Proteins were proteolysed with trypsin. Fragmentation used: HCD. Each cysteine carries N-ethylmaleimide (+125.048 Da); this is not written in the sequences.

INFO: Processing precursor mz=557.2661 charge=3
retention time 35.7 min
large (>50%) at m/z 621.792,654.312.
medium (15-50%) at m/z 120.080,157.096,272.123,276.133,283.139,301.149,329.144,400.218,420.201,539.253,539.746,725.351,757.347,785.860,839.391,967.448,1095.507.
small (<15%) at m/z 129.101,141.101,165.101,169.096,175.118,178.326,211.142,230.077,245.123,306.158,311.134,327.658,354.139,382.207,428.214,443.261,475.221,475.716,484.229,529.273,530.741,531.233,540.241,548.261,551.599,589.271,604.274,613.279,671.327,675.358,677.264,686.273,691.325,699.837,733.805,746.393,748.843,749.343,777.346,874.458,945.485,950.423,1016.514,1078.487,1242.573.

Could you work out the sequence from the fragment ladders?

From precursor m/z 557.2661 and charge 3+, the neutral mass comes to 1668.776 Da.

y ladder (C-terminus first), start = water + proton (19.018):
y1 175.118: +156.100 = R
y2 306.158: +131.040 = M
y3 420.201: +114.043 = N
y5 654.312: +234.111 = a gap consistent with A + Y, or F + S, or H + P
y6 725.351: +71.039 = A
y7 839.391: +114.040 = N
y8 967.448: +128.057 = Q
y9 1095.507: +128.059 = Q
y10 1242.573: +147.066 = F
The gap from the last y ion to the whole peptide (MH+) is 427.21, which corresponds to a gap, left open

We read the b series from the N-terminus, starting from a proton (1.007):
b(n) 157.096: +156.089 = a gap consistent with R, or G + V
b(n) 272.123: +115.027 = D
b(n) 329.144: +57.021 = G
b(n) 428.214: +99.070 = V

Reading, N- to C-terminus: [gap 156.089]DGVFQQNA[gap 234.111]NMR (unresolved stretches are given as masses).

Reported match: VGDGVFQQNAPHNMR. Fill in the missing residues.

156.089 Da is VG, whose residues add up to 156.090.
234.111 Da is PH, whose residues add up to 234.112.
The peptide's calculated mass is 1668.779 Da.

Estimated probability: 99%
Peak assignments:
| m/z | ion |
|---|---|
| 120.080 | F immonium |
| 129.101 | a2 |
| 141.101 | internal-AP-CO |
| 157.096 | b2 |
| 169.096 | internal-AP |
| 175.118 | y1 |
| 230.077 | internal-GDG |
| 272.123 | b3 |
| 276.133 | internal-FQ |
| 283.139 | internal-NAP |
| 301.149 | a4 |
| 306.158 | y2 |
| 311.134 | b4-H2O |
| 327.658 | y5²⁺ |
| 329.144 | b4 |
| 400.218 | a5 |
| 420.201 | y3 |
| 428.214 | b5 |
| 475.716 | y8-NH3²⁺ |
| 484.229 | y8²⁺ |
| 539.746 | y9-NH3²⁺ |
| 548.261 | y9²⁺ |
| 613.279 | y10-NH3²⁺ |
| 621.792 | y10²⁺ |
| 654.312 | y5 |
| 671.327 | y11²⁺ |
| 691.325 | y12-NH3²⁺ |
| 699.837 | y12²⁺ |
| 725.351 | y6 |
| 748.843 | y13-NH3²⁺ |
| 749.343 | y13-NH3²⁺ M+1 |
| 757.347 | y13²⁺ |
| 777.346 | y14-NH3²⁺ |
| 785.860 | y14²⁺ |
| 839.391 | y7 |
| 950.423 | y8-NH3 |
| 967.448 | y8 |
| 1078.487 | y9-NH3 |
| 1095.507 | y9 |
| 1242.573 | y10 |